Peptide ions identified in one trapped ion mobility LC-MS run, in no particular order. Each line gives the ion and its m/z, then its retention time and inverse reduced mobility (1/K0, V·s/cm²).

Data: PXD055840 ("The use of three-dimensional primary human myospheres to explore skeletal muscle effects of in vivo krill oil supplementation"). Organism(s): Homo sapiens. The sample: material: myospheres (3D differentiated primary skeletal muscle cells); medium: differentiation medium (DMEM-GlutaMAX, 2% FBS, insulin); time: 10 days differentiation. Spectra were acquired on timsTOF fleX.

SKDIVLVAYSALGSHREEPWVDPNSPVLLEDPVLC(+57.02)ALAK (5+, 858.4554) RT 41.4 min; 1/K0 = 1.066
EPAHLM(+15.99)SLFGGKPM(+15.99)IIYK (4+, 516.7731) RT 27.5 min; 1/K0 = 0.854
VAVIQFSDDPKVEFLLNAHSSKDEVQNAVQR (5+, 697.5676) RT 31.9 min; 1/K0 = 0.931
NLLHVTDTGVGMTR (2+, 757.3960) RT 22.9 min; 1/K0 = 1.006
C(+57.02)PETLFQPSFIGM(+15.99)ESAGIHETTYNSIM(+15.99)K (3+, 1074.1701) RT 33.0 min; 1/K0 = 1.092
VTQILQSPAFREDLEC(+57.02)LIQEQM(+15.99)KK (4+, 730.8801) RT 35.9 min; 1/K0 = 0.936
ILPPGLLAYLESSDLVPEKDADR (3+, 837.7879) RT 41.5 min; 1/K0 = 0.950
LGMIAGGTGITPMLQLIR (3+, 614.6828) RT 41.8 min; 1/K0 = 0.863
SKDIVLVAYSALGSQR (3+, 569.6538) RT 31.5 min; 1/K0 = 0.888
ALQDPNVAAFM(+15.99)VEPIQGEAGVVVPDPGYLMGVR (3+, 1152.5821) RT 41.8 min; 1/K0 = 1.121